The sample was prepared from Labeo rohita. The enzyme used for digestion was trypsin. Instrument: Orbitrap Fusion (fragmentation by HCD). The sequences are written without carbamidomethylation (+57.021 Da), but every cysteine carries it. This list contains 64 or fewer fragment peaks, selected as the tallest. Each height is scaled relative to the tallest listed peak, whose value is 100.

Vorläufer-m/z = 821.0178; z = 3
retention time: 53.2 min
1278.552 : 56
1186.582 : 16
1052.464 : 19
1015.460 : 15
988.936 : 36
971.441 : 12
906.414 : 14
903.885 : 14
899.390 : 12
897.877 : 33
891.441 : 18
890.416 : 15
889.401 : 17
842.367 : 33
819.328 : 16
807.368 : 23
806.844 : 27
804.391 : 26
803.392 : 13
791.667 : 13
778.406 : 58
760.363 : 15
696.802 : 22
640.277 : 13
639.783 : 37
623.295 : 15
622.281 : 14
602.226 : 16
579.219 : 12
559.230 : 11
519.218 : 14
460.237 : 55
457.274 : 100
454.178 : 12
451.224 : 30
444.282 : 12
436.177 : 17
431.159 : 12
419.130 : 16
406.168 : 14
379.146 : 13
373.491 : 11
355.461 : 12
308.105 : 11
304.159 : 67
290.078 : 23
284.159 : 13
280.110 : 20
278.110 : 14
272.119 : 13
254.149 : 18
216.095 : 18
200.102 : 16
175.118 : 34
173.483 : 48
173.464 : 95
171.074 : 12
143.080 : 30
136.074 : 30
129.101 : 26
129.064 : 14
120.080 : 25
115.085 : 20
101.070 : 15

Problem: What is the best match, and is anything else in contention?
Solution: AAECFAQAGYNPEYEHYPSEK, probability 0.99

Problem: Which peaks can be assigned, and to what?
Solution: y4 (460.237); y5 (623.295); y6 (760.363); y7 (889.401); y8 (1052.464); y10 (1278.552); y10²⁺ (639.783); y11²⁺ (696.802); y13²⁺ (806.844); y14²⁺ (842.367); y17²⁺ (1015.460); b2 (143.080); b3 (272.119); b5 (579.219); y1-H2O (129.101); y15-NH3²⁺ (897.877); a2 (115.085); int AGYN (406.168); int PEYEHY (819.328); imm Q (101.070); imm F (120.080); imm Y (136.074)

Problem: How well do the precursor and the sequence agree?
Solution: theoretical_mz=821.0182; error=-0.5 ppm.

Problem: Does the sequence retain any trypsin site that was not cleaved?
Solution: Zero missed sites.